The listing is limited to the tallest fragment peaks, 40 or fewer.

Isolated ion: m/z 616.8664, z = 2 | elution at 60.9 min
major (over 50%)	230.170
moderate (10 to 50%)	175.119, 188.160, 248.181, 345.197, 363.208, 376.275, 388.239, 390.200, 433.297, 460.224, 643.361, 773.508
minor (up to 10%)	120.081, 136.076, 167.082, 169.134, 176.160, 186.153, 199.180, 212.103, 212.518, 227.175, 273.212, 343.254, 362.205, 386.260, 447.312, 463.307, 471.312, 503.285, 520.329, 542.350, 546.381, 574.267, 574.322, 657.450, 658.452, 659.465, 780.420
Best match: (tmt)-DN(deam)NLLGK(tmt) - very strong, 99%
Modifications: a TMT 6/10/11-plex tag on the N-terminus, deamidation on N2 and a TMT 6/10/11-plex tag on K7 | Chemical formula: C48[13C]8H95N11[15N]2O17 | Monoisotopic mass: 1231.7178 Da | Mass error: +0.4 ppm | Share of listed intensity explained: 49% | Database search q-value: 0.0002
Fragment assignments:
m/z 230.17: whole tag
m/z 345.20: b1+
m/z 376.28: y1+
m/z 433.30: y2+
m/z 460.22: b2+
m/z 546.38: y3+
m/z 574.27: b3+
m/z 659.47: y4+
m/z 773.51: y5+

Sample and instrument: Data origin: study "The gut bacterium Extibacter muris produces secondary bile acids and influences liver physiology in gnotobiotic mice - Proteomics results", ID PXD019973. Sample origin: Mus musculus. Experimental condition: material: liver. Peptides were generated by digestion with trypsin. Instrument | Q Exactive HF.